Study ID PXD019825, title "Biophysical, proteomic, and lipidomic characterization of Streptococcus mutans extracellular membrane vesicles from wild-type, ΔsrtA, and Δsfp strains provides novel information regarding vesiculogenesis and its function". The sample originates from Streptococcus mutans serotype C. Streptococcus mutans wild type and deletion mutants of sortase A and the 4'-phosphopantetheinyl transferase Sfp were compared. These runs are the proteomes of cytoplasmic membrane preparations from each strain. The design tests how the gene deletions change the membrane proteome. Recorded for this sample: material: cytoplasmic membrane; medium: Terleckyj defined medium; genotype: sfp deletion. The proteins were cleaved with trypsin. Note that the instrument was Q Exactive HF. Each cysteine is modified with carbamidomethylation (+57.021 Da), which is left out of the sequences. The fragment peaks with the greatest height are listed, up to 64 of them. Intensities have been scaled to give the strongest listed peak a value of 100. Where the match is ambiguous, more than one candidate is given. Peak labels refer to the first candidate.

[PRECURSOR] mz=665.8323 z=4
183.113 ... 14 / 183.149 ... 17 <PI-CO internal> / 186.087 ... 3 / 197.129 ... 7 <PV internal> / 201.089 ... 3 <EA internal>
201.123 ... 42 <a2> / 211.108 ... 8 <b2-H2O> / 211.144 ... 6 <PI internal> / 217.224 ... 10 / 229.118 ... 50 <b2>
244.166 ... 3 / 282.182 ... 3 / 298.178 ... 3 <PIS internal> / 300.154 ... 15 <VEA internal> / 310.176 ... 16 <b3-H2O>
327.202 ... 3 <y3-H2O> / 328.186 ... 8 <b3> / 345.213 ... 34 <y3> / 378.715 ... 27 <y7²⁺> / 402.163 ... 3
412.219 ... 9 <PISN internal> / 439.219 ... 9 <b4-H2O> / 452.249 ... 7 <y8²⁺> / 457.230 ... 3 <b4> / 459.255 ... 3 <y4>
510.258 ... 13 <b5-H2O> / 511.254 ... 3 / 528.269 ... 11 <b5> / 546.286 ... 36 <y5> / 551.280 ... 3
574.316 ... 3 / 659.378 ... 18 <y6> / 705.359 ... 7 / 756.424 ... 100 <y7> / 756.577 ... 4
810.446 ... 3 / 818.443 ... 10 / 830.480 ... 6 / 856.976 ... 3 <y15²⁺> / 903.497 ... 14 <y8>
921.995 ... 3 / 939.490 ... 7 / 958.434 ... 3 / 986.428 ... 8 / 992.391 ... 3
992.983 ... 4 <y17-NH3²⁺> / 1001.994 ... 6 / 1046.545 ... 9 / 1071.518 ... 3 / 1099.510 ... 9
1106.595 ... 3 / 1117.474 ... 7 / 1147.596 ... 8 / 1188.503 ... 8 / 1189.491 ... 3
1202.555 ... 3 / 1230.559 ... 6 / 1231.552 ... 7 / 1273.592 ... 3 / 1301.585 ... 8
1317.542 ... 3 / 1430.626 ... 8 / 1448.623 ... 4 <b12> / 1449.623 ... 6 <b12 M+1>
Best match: EVVEAMCENTERPVIFPISNPTK
Probability correct: 99%
Precursor mass error: +0.6 ppm
Bond coverage: 12 of 22
Source protein: Malolactic enzyme (IGS65_008360, A0AAX1K1Q5)
Taxon: Streptococcus mutans
Observed mass: 2659.300 Da
Residues the ladder does not order: E1-V2, M6-E8, N9-R12, P13-I15, P21-K23